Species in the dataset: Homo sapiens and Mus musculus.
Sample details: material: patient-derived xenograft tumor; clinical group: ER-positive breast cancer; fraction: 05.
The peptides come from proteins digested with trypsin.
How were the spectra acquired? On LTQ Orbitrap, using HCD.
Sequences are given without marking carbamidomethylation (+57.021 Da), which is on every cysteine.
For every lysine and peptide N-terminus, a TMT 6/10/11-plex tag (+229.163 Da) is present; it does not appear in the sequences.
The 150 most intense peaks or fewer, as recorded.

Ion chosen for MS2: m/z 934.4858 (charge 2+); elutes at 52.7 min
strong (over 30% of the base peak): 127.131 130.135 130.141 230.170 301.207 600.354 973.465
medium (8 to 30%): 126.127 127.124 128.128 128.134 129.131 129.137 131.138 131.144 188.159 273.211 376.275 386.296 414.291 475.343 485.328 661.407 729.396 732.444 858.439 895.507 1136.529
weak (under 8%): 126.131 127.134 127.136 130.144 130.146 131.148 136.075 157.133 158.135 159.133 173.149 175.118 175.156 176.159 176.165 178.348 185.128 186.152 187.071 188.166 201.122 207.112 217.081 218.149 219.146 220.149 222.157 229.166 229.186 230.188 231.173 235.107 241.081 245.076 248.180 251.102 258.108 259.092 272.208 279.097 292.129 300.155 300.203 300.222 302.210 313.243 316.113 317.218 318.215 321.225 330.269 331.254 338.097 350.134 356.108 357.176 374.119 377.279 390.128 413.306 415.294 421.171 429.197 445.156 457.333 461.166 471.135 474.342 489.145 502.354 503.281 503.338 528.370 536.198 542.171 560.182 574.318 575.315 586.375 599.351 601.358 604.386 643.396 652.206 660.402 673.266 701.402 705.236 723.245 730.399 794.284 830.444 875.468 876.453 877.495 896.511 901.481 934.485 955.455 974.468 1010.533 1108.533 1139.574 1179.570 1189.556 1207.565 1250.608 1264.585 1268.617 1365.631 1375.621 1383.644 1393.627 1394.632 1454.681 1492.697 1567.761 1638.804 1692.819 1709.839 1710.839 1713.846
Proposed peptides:
1. QELEEMM(ox)ENLK 0.45
2. QELEEM(ox)MENLK 0.40
The fragments leave the site open.
Peak annotations (best match):
* 126.127 = reporter ion
* 126.131 = reporter ion
* 127.124 = reporter ion
* 127.131 = reporter ion
* 127.134 = reporter ion
* 127.136 = reporter ion
* 128.128 = reporter ion
* 128.134 = reporter ion
* 129.131 = reporter ion
* 129.137 = reporter ion
* 130.135 = reporter ion
* 130.141 = reporter ion
* 130.144 = reporter ion
* 130.146 = reporter ion
* 131.138 = reporter ion
* 131.144 = reporter ion
* 131.148 = reporter ion
* 230.170 = whole tag
* 231.173 = whole tag isotope
* 357.176 = ENL internal
* 376.275 = y_1
* 377.279 = y_1 isotope
* 586.375 = y_3-NH3
* 600.354 = b_3
* 601.358 = b_3 isotope
* 701.402 = a_4
* 729.396 = b_4
* 730.399 = b_4 isotope
* 732.444 = y_4
* 830.444 = a_5
* 858.439 = b_5
* 934.485 = precursor^2
* 1010.533 = y_6
* 1136.529 = b_7
* 1139.574 = y_7
* 1250.608 = y_8-H2O
* 1268.617 = y_8
* 1492.697 = b_10